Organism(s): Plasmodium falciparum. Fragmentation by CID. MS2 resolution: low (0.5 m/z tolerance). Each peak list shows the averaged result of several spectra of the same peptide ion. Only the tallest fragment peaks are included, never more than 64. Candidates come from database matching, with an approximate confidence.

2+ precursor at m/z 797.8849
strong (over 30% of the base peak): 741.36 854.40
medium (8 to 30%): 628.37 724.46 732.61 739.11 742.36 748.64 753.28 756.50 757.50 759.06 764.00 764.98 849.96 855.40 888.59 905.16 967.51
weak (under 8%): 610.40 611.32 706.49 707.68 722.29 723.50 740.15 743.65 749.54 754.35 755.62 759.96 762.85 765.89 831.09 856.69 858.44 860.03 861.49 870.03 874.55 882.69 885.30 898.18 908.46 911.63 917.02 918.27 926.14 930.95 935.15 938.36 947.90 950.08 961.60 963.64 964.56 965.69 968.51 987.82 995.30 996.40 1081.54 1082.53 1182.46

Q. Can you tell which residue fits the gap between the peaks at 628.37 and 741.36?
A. That is a gap of 112.99, so it matches leucine or isoleucine (L/I) (residue mass 113.08).

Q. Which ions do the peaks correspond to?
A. y7 = 854.40; y8 = 967.51; b6 = 628.37; b7 = 741.36; y7-H3PO4 = 756.50; b7-H2O = 723.50; b7-NH3 = 724.46; b7 isotope = 742.36; y7 isotope = 855.40

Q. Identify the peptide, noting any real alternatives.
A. AIDITNIPFNS(+79.97)PGR, near certain

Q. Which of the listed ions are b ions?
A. b6 and b7.